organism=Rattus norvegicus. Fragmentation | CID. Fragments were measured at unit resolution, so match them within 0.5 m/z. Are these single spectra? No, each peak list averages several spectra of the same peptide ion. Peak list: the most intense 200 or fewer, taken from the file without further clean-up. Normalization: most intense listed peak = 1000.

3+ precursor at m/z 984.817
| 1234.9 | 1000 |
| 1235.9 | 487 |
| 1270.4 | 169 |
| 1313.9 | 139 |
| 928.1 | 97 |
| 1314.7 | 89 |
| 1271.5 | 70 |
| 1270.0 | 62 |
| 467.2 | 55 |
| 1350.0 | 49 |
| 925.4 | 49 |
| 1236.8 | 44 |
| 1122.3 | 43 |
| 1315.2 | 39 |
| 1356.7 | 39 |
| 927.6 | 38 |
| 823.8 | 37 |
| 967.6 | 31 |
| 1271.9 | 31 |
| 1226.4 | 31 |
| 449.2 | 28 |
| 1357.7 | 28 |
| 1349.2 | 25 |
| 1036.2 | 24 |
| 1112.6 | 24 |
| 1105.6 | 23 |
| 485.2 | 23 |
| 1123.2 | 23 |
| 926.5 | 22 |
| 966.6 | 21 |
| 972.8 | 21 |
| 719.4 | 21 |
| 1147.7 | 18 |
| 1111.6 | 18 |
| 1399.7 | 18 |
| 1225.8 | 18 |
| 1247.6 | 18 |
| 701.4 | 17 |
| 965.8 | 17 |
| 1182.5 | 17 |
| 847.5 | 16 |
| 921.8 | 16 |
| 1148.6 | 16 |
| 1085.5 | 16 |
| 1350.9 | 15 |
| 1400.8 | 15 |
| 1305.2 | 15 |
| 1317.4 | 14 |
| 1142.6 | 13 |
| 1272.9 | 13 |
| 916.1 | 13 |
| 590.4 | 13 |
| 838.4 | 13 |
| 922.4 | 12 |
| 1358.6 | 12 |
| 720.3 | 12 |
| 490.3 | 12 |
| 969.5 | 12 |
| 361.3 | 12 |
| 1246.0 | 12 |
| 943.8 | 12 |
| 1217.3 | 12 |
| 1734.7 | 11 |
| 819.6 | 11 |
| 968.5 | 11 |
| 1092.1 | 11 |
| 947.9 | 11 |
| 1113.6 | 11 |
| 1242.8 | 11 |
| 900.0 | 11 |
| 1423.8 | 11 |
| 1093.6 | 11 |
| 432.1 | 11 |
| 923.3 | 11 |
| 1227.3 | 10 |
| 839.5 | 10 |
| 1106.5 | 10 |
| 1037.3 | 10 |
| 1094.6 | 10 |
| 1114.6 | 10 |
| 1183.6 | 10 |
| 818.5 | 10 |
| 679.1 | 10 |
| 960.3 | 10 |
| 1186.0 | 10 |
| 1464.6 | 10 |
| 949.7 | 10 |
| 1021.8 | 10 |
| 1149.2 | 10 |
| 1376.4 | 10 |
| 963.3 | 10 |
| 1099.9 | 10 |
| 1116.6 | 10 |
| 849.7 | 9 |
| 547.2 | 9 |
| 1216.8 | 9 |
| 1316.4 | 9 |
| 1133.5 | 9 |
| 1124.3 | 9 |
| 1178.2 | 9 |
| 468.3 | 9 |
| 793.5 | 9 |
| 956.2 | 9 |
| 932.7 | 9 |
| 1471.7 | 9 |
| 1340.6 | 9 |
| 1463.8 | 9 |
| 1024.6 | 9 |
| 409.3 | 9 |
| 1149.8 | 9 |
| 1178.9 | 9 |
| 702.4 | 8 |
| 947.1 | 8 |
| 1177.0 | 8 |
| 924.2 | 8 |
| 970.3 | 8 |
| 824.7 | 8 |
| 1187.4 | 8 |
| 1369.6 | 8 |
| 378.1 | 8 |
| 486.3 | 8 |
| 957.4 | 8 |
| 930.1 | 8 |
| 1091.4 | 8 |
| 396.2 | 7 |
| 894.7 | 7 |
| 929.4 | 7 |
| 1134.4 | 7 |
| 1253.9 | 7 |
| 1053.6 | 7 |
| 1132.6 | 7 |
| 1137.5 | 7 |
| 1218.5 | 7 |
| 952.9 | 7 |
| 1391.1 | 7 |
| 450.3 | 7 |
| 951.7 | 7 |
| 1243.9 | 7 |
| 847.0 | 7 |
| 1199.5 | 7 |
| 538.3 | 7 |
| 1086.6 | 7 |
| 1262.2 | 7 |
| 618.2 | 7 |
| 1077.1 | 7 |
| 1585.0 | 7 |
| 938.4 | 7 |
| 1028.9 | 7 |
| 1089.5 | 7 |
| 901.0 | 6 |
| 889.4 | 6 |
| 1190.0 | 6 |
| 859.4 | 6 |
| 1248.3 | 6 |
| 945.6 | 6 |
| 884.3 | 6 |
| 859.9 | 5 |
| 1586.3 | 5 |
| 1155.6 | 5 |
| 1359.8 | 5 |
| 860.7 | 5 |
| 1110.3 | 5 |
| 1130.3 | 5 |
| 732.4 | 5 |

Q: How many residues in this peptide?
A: Peptide length = 28 residues.

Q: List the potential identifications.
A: GPTASAPQGDLLFLLDSSASVSHYEFSR
Posterior probability: 0.99

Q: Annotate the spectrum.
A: 925.4 y7+, 1356.7 y12+, 1036.2 y18++, 1122.3 y20++, 1234.9 y22++, 823.8 y22+++, 1270.4 y23++, 1313.9 y24++, 1349.2 y25++, 485.2 b6+, 467.2 b6-H2O+, 967.6 a11+, 468.3 b6-H2O+ iso1, 486.3 b6+ iso1, 926.5 y7+ iso1, 1357.7 y12+ iso1

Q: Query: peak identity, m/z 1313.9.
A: The peak at m/z 1313.9 is y24++: the last 24 residues (SAPQGDLLFLLDSSASVSHYEFSR), charge 2+.

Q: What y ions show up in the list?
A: y7, y12, y18, y20, y22, y23, y24 and y25.